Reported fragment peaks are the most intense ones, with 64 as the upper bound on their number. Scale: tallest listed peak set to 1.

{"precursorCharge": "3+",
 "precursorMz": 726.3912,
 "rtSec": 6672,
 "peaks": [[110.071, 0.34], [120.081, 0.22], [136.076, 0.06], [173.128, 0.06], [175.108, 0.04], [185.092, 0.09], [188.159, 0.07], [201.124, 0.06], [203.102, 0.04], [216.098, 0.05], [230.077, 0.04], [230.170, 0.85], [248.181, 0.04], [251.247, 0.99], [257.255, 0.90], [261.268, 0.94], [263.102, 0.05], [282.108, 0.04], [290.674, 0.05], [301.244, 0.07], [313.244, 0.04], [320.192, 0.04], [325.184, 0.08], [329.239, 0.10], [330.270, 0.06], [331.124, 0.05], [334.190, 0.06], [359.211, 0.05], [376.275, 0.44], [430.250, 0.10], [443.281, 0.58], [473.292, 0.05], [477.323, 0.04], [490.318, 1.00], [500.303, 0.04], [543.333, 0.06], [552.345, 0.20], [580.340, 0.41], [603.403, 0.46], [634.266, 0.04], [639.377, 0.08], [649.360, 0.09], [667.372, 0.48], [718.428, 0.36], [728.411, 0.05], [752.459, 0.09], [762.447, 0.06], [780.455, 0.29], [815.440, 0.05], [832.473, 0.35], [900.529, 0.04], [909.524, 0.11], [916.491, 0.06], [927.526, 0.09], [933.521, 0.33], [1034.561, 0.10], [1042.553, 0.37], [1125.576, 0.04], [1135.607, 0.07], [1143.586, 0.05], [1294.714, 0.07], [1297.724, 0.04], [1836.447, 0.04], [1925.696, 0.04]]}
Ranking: {"(tmt)-VNHSLFDTTTNDINK(tmt)": "near certain, 99%"}
Modified residues: a TMT 6/10/11-plex tag on the N-terminus and a TMT 6/10/11-plex tag on K15; Calculated mass: 2176.1530 Da; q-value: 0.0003; Protein match: DUF4795 domain-containing protein (MGAL_10B048926, A0A8B6G5Q9); Residues: 482-496; Protein's organism: Mytilus galloprovincialis; Measured neutral mass: 2176.152 Da; Residues the ladder does not order: none
Ions assigned:
m/z 490.32: y2
m/z 230.17: whole tag
m/z 443.28: b2
m/z 667.37: b4
m/z 603.40: y3
m/z 376.28: y1
m/z 580.34: b3
m/z 1042.55: b7
m/z 718.43: y4
m/z 832.47: y5
m/z 110.07: imm(H)
m/z 933.52: y6
m/z 780.46: b5
m/z 120.08: imm(F)
m/z 552.35: a3
m/z 1034.56: y7
m/z 329.24: b1
m/z 649.36: b4-H2O
m/z 185.09: int TT-H2O
m/z 752.46: a5
m/z 927.53: b6
m/z 325.18: b4-H2O^2+
m/z 639.38: a4
m/z 1135.61: y8
m/z 301.24: a1
m/z 173.13: int SL-CO
m/z 201.12: int SL
m/z 334.19: b4^2+
m/z 762.45: b5-H2O
m/z 916.49: y6-NH3
m/z 263.10: int FD
m/z 331.12: int TND
m/z 815.44: y5-NH3
m/z 473.29: y2-NH3
m/z 216.10: int TN
m/z 290.67: b3^2+
m/z 175.11: int TT-CO
m/z 230.08: int ND
m/z 203.10: int TT

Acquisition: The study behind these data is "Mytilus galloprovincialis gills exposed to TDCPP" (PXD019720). Source species: Mytilus galloprovincialis. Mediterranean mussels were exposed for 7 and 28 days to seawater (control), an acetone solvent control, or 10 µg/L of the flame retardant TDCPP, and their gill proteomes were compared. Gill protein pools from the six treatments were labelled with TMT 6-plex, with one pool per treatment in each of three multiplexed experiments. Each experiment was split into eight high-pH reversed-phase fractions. Experimental condition: run type: fraction series; material: gills; mixed conditions: control, solvent control (acetone) and TDCPP 10 µg/L at 7 and 28 days; extract: high pH reversed-phase peptide fraction; fraction: fraction 5. The proteins underwent trypsin digestion. Measurements were performed with LTQ Orbitrap Elite as the instrument.